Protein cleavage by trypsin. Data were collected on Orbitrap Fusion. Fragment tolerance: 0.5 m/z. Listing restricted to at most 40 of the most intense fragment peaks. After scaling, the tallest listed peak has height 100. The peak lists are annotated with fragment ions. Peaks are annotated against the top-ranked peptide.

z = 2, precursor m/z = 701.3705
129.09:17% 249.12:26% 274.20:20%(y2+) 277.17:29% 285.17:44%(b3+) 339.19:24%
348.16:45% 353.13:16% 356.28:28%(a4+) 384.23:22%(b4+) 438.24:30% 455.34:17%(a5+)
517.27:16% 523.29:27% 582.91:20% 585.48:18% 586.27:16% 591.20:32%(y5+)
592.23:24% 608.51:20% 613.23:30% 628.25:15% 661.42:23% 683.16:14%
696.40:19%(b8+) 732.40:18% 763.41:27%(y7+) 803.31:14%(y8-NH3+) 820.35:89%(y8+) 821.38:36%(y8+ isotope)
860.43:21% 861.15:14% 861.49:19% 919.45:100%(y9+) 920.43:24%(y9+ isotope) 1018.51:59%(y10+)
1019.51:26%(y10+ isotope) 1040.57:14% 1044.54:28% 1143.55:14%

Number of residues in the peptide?
14 amino acid residues.

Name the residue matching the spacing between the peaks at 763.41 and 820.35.
Gap: 56.94 | Match: glycine (G) | Residue mass: 57.02

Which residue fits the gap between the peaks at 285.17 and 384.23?
The interval measures 99.06 and matches valine (V), residue mass 99.07.

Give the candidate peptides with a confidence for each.
IGNVVVGGDTSEVR
Estimated probability: 0.99

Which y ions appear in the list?
y2, y5, y7, y8, y9 and y10.

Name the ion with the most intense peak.
The identity of the m/z 919.45 peak is y9+: the last 9 residues (VGGDTSEVR), charge 1+.

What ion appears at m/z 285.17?
Peak m/z 285.17 -> b3+: the first 3 residues (IGN), charge 1+.

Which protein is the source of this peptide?
Peptidase U62, modulator of DNA gyrase (Tery_1106, Q116V3), residues 464 to 477.